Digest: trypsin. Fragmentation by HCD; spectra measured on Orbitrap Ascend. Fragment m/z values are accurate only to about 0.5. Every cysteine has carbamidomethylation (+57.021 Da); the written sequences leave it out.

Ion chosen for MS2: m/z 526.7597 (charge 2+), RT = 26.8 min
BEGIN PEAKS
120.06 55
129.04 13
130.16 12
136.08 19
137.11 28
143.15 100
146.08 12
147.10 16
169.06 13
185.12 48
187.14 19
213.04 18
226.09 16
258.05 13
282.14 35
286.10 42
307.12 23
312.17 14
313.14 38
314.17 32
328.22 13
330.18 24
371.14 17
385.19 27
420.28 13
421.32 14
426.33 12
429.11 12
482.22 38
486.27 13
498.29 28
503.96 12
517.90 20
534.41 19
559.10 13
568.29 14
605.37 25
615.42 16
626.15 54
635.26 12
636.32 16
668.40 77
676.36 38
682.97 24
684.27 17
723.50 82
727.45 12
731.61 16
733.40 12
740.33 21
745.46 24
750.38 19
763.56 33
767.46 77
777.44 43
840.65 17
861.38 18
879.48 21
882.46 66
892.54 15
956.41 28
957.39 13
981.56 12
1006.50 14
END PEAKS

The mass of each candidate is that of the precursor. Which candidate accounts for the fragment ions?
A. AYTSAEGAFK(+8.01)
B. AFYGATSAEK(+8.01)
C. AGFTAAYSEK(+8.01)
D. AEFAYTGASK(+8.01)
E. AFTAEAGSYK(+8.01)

C, namely AGFTAAYSEK(+8.01). b and y ions matched to peaks: 2 for A, 1 for B, 7 for C, 5 for D and 2 for E.

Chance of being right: 99%
Identified fragments:
* 120.06 = immonium F
* 129.04 = b2
* 136.08 = immonium Y
* 137.11 = y1-H2O
* 258.05 = b3-H2O
* 371.14 = y3
* 517.90 = prec-H2O²⁺
* 534.41 = y4
* 605.37 = y5
* 676.36 = y6
* 777.44 = y7
* 981.56 = y9